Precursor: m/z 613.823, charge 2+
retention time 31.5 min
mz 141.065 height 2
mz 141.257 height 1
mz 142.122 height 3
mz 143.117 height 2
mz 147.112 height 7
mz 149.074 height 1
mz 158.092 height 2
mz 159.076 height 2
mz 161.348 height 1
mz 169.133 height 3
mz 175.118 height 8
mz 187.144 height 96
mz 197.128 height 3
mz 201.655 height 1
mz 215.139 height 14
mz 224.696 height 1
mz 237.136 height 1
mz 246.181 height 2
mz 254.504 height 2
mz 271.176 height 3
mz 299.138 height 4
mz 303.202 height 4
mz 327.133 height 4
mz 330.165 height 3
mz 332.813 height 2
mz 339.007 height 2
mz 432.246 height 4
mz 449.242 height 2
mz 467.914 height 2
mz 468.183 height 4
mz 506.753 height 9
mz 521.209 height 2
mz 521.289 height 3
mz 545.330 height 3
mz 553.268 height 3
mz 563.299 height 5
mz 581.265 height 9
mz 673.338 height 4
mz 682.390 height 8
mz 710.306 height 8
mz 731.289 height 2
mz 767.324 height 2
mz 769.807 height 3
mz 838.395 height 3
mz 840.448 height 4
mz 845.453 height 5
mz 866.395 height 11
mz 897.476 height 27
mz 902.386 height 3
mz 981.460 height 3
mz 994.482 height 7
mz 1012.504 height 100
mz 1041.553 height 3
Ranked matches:
1) TIDGGTHIEGVK (99%)
Modifications: none; Calculated monoisotopic mass: 1225.6303 Da; Explained intensity: 74%; Cleavages seen: 10 of 11; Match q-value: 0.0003; Precursor neutral mass: 1225.631 Da
Peaks accounted for:
  141.065 int GT-H2O
  147.112 y1+
  159.076 int GT
  187.144 a2+
  197.128 b2-H2O+
  215.139 b2+
  246.181 y2+
  303.202 y3+
  330.165 b3+
  432.246 y4+
  449.242 y9++
  506.753 y10++
  545.330 y5+
  563.299 y11++
  682.390 y6+
  840.448 y8+
  897.476 y9+
  981.460 b10+
  994.482 y10-H2O+
  1012.504 y10+

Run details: The origin of the sample is Arabidopsis thaliana. Proteins were digested with trypsin.